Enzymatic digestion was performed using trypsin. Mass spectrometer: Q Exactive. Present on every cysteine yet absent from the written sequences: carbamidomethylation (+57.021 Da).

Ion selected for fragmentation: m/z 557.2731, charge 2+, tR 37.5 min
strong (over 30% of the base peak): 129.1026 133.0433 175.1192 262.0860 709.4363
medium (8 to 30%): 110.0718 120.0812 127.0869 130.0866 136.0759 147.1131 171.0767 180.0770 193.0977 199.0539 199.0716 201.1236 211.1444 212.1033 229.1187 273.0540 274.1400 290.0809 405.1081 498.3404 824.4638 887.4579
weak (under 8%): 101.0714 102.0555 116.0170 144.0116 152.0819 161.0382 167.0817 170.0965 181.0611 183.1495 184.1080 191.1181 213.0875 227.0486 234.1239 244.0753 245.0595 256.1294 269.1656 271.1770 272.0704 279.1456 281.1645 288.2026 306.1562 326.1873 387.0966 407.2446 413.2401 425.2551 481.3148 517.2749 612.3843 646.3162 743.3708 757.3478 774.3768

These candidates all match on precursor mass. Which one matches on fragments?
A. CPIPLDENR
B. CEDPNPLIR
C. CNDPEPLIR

(B)
Matched b and y ions stand at 3 for A, 8 for B and 3 for C.

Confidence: 99%
Fragment ions: 175.1192 (y1); 288.2026 (y2); 498.3404 (y4); 612.3843 (y5); 709.4363 (y6); 824.4638 (y7); 290.0809 (b2); 405.1081 (b3); 271.1770 (y2-NH3); 481.3148 (y4-NH3); 272.0704 (b2-H2O); 387.0966 (b3-H2O); 133.0433 (a1); 262.0860 (a2); 183.1495 (internal PL-CO); 184.1080 (internal PN-CO); 211.1444 (internal PL); 212.1033 (internal PN); 213.0875 (internal DP); 102.0555 (Imm-E)